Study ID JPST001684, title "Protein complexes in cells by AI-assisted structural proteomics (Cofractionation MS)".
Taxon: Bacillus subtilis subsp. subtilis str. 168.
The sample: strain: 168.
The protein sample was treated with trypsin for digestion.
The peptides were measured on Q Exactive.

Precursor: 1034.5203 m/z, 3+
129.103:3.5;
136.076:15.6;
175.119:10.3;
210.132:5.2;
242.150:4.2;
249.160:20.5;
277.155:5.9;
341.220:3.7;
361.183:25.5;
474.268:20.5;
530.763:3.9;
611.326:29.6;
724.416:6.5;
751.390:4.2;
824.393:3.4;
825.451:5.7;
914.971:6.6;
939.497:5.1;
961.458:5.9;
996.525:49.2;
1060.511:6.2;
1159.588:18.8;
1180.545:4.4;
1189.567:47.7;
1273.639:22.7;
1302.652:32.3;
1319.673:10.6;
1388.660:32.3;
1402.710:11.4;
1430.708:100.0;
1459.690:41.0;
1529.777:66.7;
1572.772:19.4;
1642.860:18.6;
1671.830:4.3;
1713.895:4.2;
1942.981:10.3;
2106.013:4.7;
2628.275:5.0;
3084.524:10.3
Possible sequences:
1. YIEDFRHVEIQVLADNYGNTIHLGER (prob. 99%)
Molecular formula: C138H209N39O43
Calculated monoisotopic mass: 3100.5366 Da
Matched intensity: 95%
Backbone bonds with an ion: 20 of 25
Observed mass: 3100.539 Da
Peak identities: 136.076 (Imm-Y), 175.119 (y1), 242.150 (internal-IQ), 249.160 (a2), 277.155 (b2), 341.220 (internal-IQV), 361.183 (y3), 474.268 (y4), 530.763 (b8 2+), 611.326 (y5), 724.416 (y6), 824.393 (b6), 825.451 (y7), 914.971 (b15 2+), 939.497 (y8), 961.458 (b7), 996.525 (y9), 1060.511 (b8), 1159.588 (y10), 1189.567 (b9), 1273.639 (y11), 1302.652 (b10), 1388.660 (y12), 1402.710 (a11), 1430.708 (b11), 1459.690 (y13), 1529.777 (b12), 1572.772 (y14), 1642.860 (b13), 1671.830 (y15), 1713.895 (b14), 1942.981 (b16), 2106.013 (b17), 2628.275 (b22)